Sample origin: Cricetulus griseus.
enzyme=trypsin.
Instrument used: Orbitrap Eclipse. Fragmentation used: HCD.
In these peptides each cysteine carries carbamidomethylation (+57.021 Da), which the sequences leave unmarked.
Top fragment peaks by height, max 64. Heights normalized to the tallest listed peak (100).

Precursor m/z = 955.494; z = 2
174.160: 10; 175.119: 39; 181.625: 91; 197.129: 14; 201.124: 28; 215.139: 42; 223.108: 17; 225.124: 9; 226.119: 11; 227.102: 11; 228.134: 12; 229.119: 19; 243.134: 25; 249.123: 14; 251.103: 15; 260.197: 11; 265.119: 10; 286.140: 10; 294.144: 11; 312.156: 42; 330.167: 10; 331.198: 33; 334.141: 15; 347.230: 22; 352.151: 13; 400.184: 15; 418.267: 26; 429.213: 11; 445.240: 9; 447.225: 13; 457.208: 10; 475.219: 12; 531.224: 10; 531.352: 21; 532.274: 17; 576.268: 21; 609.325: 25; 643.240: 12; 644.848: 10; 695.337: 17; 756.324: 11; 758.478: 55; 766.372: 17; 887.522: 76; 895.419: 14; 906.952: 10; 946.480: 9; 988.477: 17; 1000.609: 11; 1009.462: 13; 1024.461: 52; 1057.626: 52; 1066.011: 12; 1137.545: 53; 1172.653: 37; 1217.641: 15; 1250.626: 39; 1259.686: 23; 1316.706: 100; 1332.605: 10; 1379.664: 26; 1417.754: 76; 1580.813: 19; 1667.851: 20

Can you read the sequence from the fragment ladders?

The neutral mass is 1908.973 Da for the 2+ precursor at m/z 955.494.

From a start of water plus a proton (19.018), the y ions read from the C-terminal end:
y2 260.197: +241.179 = a gap that may be K + L/I (this step gives no order)
y3 347.230: +87.033 = S
y4 418.267: +71.037 = A
y5 531.352: +113.085 = L/I
y? 758.478: +227.126 = a gap that may be A + R, or L/I + N, or Q + V (this step gives no order)
y? 887.522: +129.044 = E
y? 1000.609: +113.087 = L/I
y? 1057.626: +57.017 = G
y? 1172.653: +115.027 = D
y? 1259.686: +87.033 = S
y? 1316.706: +57.020 = G
y? 1417.754: +101.048 = T
y? 1580.813: +163.059 = Y
y? 1667.851: +87.038 = S
Gap from the last y ion to MH+: 242.13 = a gap that may be E + L/I, or K + N (this step gives no order)

b series, reading in from the N-terminus, initial value a proton (1.007):
b2 243.134: +242.127 = a gap that may be E + L/I, or K + N (this step gives no order)
b3 330.167: +87.033 = S

Partial sequence: {242.127}SYTGSDGLE{227.126}LAS{241.179}. Leu and Ile weigh the same, so both are written L.

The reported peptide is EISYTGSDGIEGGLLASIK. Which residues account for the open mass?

Gap 242.127 -> EI (242.127)
Gap 227.126 -> GGL (227.127)
Gap 241.179 -> IK (241.179)
Its calculated mass is 1908.968 Da, and the precursor gives 1908.973.

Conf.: 99%
Annotation:
int IS 201.124
a2 215.139
int SY-28 223.108
b2-18 225.124
int GGL 228.134
b2 243.134
int SY 251.103
y2 260.197
int YT 265.119
int DGI 286.140
b3-18 312.156
b3 330.167
int SYT-18 334.141
y3 347.230
int SYT 352.151
y4 418.267
b4-18 475.219
y5 531.352
b5-18 576.268
y8 758.478
y9 887.522
precursor-18^2 946.480
y10 1000.609
y11 1057.626
y12 1172.653
y13 1259.686
y14 1316.706
y15 1417.754
y16 1580.813
y17 1667.851